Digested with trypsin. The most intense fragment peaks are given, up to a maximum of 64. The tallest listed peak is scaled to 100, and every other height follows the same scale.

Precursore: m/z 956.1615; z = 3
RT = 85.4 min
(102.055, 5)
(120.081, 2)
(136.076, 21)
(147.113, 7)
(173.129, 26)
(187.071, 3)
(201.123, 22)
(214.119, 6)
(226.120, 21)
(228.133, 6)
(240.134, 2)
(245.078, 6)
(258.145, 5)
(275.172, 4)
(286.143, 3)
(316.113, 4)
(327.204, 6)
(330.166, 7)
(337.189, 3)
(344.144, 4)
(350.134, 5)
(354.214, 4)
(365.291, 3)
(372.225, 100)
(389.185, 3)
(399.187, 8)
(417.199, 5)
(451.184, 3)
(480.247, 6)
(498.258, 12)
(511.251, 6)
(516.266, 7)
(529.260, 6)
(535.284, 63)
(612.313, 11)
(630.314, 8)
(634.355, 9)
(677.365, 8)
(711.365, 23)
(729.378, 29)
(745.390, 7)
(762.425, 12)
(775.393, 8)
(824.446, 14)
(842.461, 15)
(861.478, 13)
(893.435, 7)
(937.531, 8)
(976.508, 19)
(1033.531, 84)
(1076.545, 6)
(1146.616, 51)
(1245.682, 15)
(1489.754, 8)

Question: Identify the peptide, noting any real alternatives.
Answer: TVESVNVIISTYADEVLGDVQVYPQK
Estimated probability: 99%
Close rivals: n/a

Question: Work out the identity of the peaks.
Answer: y1 = 147.113, y2 = 275.172, y3 = 372.225, y4 = 535.284, y5 = 634.355, y7 = 861.478, y8 = 976.508, y9 = 1033.531, y10 = 1146.616, y11 = 1245.682, y13 = 1489.754, b2 = 201.123, b3 = 330.166, b4 = 417.199, b5 = 516.266, b6 = 630.314, b7 = 729.378, b8 = 842.461, y2-NH3 = 258.145, y3-H2O = 354.214, y8-NH3 2+ = 480.247, b4-H2O = 399.187, b5-H2O = 498.258, b7-H2O = 711.365, b8-H2O = 824.446, b9-H2O = 937.531, a2 = 173.129, int AD = 187.071, int VN = 214.119, int PQ = 226.120, int VQ = 228.133, int DE = 245.078, int ADE = 316.113, int NVI = 327.204, int DEV = 344.144, int YAD = 350.134, int YPQ = 389.185, int TYAD = 451.184, Imm-E = 102.055, Imm-Y = 136.076